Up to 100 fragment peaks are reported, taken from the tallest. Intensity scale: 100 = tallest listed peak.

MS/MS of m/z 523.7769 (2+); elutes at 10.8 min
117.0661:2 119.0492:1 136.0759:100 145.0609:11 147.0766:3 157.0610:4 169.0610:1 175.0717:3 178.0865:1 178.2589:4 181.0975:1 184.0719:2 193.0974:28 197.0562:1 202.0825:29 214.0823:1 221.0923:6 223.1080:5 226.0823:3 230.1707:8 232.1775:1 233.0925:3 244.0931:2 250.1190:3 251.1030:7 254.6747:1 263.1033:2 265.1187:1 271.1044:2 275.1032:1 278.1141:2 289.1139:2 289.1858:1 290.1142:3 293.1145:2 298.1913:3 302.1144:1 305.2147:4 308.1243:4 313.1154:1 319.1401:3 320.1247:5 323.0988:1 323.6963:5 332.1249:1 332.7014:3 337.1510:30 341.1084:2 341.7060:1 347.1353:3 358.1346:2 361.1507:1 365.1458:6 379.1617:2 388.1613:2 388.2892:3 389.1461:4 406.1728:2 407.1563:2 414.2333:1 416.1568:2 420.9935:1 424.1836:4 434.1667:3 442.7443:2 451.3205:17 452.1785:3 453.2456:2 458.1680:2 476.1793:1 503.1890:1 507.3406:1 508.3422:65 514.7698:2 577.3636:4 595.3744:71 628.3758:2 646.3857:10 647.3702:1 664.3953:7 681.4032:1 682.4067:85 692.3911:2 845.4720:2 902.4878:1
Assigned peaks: y1 +K(tmtpro) 451.3205, y2 +G 508.3422, y3 +S 595.3744, y4 +S 682.4067, y4++ 341.7060, y5 +Y 845.4720, y6 +G 902.4878, b2 +SG 145.0609, b3 +G 202.0825, b4 +Y 365.1458, b5 +S 452.1785, y3-H2O 577.3636, y4-H2O 664.3953, y4-H2O++ 332.7014, y5-H2O++ 414.2333, y6-H2O++ 442.7443, b3-H2O 184.0719, b4-H2O 347.1353, b5-H2O 434.1667, a2 117.0661, a4 337.1510, a5 424.1836, parent-H2O++ 514.7698, int SS-CO 147.0766, int SS-H2O 157.0610, int SS 175.0717, int GY-CO 193.0974, int GY 221.0923, int YS-CO 223.1080, int YS-H2O 233.0925, int YS 251.1030, int GGY 278.1141, int GYS-H2O 290.1142, int GYS 308.1243, imm(Y) 136.0759, cleaved tag 305.2147
First choice: SGGYSSGK(tmtpro)
Probability: 0.99
Precursor mass error: +2.6 ppm
Intensity explained: 83%
Cleavages seen: 6 of 7
Protein match: Protein disulfide-isomerase A6 (Pdia6, Q922R8)
Measured neutral mass: 1045.539 Da
Order not shown by the fragments: S1-G2

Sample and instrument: Sample source (organism): Mus musculus. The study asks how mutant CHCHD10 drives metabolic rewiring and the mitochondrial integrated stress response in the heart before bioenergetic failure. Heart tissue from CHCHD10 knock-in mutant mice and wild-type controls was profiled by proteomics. Conditions of this sample: material: heart. Digestion: trypsin. Fragment spectra were generated by HCD and measured on Orbitrap Fusion Lumos.